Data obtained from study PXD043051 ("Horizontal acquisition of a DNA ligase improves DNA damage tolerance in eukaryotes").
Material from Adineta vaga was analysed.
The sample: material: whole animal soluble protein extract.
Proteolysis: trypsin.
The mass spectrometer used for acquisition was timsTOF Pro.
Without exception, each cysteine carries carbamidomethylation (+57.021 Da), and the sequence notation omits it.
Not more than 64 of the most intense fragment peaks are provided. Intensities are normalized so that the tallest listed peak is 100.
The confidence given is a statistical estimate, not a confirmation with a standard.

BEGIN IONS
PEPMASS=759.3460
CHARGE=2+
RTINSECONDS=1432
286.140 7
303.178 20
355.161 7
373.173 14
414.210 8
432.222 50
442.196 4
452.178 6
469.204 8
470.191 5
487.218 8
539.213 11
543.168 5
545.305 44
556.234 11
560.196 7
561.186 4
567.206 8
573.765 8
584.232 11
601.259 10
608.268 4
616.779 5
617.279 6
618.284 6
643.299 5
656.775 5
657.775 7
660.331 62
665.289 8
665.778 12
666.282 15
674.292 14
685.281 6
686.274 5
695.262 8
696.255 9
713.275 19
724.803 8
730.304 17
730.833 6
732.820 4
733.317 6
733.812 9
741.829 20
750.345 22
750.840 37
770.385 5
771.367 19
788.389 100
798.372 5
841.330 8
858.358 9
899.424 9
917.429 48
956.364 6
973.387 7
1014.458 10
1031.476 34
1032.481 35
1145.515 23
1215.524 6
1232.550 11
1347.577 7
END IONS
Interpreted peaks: {"303.18": "y2 +QR", "432.22": "y3 +E", "545.31": "y4 +L", "660.33": "y5 +D", "788.39": "y6 +Q", "917.43": "y7 +E", "1031.48": "y8 +N", "1145.52": "y9 +N", "1232.55": "y10 +S", "616.78": "y10(2+)", "1347.58": "y11 +D", "674.29": "y11(2+)", "730.83": "y12(2+) +L", "286.14": "b3 +GLD", "373.17": "b4 +S", "487.22": "b5 +N", "601.26": "b6 +N", "730.30": "b7 +E", "858.36": "b8 +Q", "973.39": "b9 +D", "1215.52": "b11 +LE", "414.21": "y3-H2O", "643.30": "y5-NH3", "770.39": "y6-H2O", "771.37": "y6-NH3", "899.42": "y7-H2O", "1014.46": "y8-NH3", "608.27": "y10-NH3(2+)", "665.29": "y11-H2O(2+)", "665.78": "y11-NH3(2+)", "355.16": "b4-H2O", "469.20": "b5-H2O", "470.19": "b5-NH3", "584.23": "b6-NH3", "713.28": "b7-NH3", "841.33": "b8-NH3", "956.36": "b9-NH3", "750.35": "p-H2O(2+)", "617.28": "y10(2+) 13C", "666.28": "y11-NH3(2+) 13C", "750.84": "p-H2O(2+) 13C", "1032.48": "y8 13C"}
What it could be:
1) GLDSNNEQDLEQR: almost certain, 99%
PTMs: none | Theoretical neutral mass: 1516.6754 Da | Matched intensity: 82% | Precursor neutral mass: 1516.677 Da